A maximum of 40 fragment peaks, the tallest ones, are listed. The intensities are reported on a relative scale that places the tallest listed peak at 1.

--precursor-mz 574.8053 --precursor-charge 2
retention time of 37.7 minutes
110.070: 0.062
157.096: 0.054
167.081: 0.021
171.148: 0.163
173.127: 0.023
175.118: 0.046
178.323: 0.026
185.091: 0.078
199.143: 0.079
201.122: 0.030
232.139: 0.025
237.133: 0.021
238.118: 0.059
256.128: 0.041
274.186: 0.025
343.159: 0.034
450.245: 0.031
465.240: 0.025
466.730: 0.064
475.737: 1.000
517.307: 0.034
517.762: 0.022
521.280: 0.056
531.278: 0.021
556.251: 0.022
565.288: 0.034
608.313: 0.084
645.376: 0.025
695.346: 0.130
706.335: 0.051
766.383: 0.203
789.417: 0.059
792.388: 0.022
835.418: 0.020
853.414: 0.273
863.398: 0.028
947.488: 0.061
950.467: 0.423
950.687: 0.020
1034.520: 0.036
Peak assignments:
157.096,internal PS-CO
167.081,internal PS-H2O
171.148,a_2
175.118,y_1
185.091,internal PS
199.143,b_2
232.139,y_2
238.118,internal PSA-H2O
256.128,internal PSA
343.159,internal PSAS
450.245,y_4
466.730,y_10-H2O++
475.737,y_10++
521.280,y_5
608.313,y_6
695.346,y_7
766.383,y_8
853.414,y_9
950.467,y_10
Peptide matches: {"VVPSASSAAFGR": "99%"}
PTMs: none
Molecular formula: C50H81N15O16
Intensity explained: 81%
Backbone bonds with an ion: 9 of 11
From protein: IPT/TIG domain-containing protein (FGENESH: predicted gene_11.227, A0A0K3CN29)
Position in protein: 1297-1308
Protein's organism: Rhodotorula toruloides

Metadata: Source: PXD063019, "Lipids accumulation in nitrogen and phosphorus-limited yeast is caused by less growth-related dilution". Species listed for the study: Yarrowia lipolytica and Rhodotorula toruloides. The sample: strain: IFO0880; material: cells; method: label-free data-dependent acquisition, Orbitrap Fusion Lumos. The proteins underwent trypsin digestion. The method of fragmentation was HCD.